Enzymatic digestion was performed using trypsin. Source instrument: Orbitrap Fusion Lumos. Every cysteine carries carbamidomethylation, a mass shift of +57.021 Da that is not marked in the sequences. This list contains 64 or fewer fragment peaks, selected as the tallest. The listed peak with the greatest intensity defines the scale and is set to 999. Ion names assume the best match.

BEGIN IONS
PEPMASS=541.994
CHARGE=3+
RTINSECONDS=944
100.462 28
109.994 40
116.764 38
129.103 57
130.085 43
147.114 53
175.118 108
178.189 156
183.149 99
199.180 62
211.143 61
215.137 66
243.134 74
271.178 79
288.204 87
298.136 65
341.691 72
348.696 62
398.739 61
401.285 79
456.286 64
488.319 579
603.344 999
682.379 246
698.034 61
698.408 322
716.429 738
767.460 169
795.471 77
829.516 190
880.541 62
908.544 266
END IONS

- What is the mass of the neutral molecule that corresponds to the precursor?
  Mass (neutral) 1622.960 Da, computed as (m/z − 1.00728) × 3.

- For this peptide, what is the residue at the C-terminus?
  Arginine, written R.

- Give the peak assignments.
  175.118 is y1 +R | 288.204 is y2 +I | 401.285 is y3 +L | 488.319 is y4 +S | 603.344 is y5 +D | 716.429 is y6 +I | 829.516 is y7 +L | 243.134 is b2 +IE | 698.408 is b6 | 795.471 is b7 +P | 908.544 is b8 +L | 271.178 is y2-NH3 | 215.137 is a2 | 767.460 is a7 | 183.149 is internal LP-CO | 211.143 is internal LP

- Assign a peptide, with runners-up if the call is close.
  IEKVDLPLIDSLIR (secure, 99%)

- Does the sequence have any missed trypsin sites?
  The missed-cleavage count is 1, with no cut after K3.

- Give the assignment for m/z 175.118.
  The signal at m/z 175.118 is annotated y1: the last residue (R), charge 1+.